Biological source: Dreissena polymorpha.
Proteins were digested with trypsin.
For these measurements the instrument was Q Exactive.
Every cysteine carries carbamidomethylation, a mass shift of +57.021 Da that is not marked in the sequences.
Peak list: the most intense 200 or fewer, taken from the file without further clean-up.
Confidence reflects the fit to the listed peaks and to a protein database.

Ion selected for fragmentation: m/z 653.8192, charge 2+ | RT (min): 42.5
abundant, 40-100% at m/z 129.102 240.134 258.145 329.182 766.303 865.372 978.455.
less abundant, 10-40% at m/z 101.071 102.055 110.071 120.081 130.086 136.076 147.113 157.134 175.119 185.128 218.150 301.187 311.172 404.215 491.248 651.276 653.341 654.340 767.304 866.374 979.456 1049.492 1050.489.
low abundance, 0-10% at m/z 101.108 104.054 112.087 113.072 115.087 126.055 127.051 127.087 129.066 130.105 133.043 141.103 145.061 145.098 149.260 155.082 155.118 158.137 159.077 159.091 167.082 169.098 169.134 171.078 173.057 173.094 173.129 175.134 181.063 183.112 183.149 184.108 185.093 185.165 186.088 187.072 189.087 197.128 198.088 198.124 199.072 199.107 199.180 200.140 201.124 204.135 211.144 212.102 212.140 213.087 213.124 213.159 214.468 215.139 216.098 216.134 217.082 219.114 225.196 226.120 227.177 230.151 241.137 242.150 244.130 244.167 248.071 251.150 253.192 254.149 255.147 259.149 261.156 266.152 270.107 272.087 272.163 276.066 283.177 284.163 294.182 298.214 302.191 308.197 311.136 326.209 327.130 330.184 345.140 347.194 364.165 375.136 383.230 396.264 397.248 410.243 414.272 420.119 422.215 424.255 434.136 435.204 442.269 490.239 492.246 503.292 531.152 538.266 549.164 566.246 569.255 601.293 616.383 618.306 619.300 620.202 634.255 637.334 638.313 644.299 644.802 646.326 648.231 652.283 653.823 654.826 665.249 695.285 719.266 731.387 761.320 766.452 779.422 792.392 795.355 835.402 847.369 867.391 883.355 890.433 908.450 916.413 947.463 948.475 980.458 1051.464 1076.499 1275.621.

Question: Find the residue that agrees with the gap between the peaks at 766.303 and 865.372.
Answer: The spacing of 99.069 matches valine (V), whose residue mass is 99.068.

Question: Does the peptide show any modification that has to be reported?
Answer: Negative.

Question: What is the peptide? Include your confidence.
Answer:
1. GSLAIVDCSGEAK	0.99

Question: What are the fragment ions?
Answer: {"147.113": "y1+", "218.150": "y2+", "347.194": "y3+", "404.215": "y4+", "491.248": "y5+", "651.276": "y6+", "766.303": "y7+", "865.372": "y8+", "978.455": "y9+", "1049.492": "y10+", "145.061": "b2+", "258.145": "b3+", "329.182": "b4+", "442.269": "b5+", "129.102": "y1-H2O+", "130.086": "y1-NH3+", "200.140": "y2-H2O+", "201.124": "y2-NH3+", "634.255": "y6-NH3+", "847.369": "y8-H2O+", "127.051": "b2-H2O+", "240.134": "b3-H2O+", "311.172": "b4-H2O+", "424.255": "b5-H2O+", "230.151": "a3+", "301.187": "a4+", "414.272": "a5+", "653.823": "prec++", "157.134": "internal LA-CO", "159.077": "internal GE-CO", "185.128": "internal LA", "185.165": "internal IV-CO", "187.072": "internal GE", "213.159": "internal IV", "248.071": "internal CS", "254.149": "internal SLA-H2O", "272.163": "internal SLA", "276.066": "internal DC", "298.214": "internal LAI", "345.140": "internal SGEA", "375.136": "internal VDC", "420.119": "internal DCSG", "434.136": "internal CSGE", "101.108": "K immonium", "102.055": "E immonium", "133.043": "C(cam) immonium", "130.105": "y1-H2O+ iso1", "158.137": "internal LA-CO iso1", "241.137": "b3-H2O+ iso1", "259.149": "b3+ iso1", "302.191": "a4+ iso1", "330.184": "b4+ iso1", "492.246": "y5+ iso1", "652.283": "y6+ iso1", "767.304": "y7+ iso1", "866.374": "y8+ iso1", "979.456": "y9+ iso1", "980.458": "y9+ iso2", "1050.489": "y10+ iso1"}

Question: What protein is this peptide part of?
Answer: Thioredoxin domain-containing protein (DPMN_031692, A0A9D4M3L0), residues 76 to 88.

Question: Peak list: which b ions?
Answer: b2, b3, b4 and b5.